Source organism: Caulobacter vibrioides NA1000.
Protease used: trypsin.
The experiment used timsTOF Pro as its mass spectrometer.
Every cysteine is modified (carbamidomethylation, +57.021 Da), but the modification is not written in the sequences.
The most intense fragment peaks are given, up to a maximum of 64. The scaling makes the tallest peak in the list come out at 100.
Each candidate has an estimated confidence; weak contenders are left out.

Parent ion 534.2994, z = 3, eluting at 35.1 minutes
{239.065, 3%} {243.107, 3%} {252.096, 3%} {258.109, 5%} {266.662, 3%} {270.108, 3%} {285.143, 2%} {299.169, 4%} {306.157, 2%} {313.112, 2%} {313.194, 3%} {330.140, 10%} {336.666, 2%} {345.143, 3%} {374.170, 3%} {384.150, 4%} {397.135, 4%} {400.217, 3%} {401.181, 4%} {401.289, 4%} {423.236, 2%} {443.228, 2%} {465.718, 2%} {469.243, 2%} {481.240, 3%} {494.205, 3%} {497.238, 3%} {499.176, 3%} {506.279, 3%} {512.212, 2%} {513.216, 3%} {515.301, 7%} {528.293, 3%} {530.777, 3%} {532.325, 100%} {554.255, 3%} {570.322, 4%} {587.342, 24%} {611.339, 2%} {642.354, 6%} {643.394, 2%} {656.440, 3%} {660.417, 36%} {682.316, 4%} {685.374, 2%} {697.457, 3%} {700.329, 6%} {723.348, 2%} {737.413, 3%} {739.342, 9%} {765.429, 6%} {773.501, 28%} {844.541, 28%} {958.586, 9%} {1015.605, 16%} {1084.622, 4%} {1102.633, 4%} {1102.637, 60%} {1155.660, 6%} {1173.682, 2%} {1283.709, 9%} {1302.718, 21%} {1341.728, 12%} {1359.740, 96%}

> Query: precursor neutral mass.
1599.876 Da, which is the difference m/z − 1.00728 multiplied by 3.

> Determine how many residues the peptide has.
Number of residues: 16.

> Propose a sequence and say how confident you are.
AGLGEASGNALKPIFR, probability 0.99

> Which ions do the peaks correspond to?
532.325 = y4, 1359.740 = y13, 1102.637 = y10, 660.417 = y5, 773.501 = y6, 844.541 = y7, 587.342 = y11++, 1302.718 = y12, 1015.605 = y9, 1341.728 = y13-H2O, 330.140 = internal ASGN, 739.342 = b9-H2O, 958.586 = y8, 515.301 = y4-NH3, 765.429 = y15++, 1155.660 = y11-H2O, 258.109 = internal GEA, 299.169 = b4, 1084.622 = y10-H2O, 345.143 = internal GEAS, 243.107 = internal GNA, 528.293 = precursor-H2O+++, 481.240 = b6-H2O, 643.394 = y5-NH3, 1173.682 = y11

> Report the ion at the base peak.
It is y4 at m/z 532.325: the last 4 residues (PIFR), charge 1+.

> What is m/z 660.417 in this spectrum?
The peak at m/z 660.417 belongs to y5, i.e. the last 5 residues (KPIFR), charge 1+.

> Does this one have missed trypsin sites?
No missed sites.

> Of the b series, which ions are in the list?
b4.